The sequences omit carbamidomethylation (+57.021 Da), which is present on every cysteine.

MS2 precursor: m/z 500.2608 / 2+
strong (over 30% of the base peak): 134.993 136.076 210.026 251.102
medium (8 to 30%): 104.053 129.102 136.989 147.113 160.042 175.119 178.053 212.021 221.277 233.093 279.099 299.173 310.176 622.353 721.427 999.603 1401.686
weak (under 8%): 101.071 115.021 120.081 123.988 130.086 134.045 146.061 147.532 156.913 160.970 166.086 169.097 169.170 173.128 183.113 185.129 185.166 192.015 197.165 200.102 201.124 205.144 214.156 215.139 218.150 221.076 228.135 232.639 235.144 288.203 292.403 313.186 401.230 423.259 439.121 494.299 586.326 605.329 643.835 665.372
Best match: DYVQALYK
How sure: 0.99
Precursor error: -0.2 ppm | Share of listed intensity explained: 45% | Backbone bonds with an ion: 6 of 7 | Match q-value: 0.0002
What each peak is: 101.071 (immonium Q), 129.102 (y1-H2O), 130.086 (y1-NH3), 136.076 (immonium Y), 147.113 (y1), 251.102 (a2), 279.099 (b2), 299.173 (int(VQA)), 310.176 (y2), 313.186 (int(QAL)), 423.259 (y3), 494.299 (y4), 605.329 (y5-NH3), 622.353 (y5), 721.427 (y6)

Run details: Digested with trypsin. Mass spectrometer used: Orbitrap Fusion. The software merged each recognised isotope cluster into one peak at charge 1.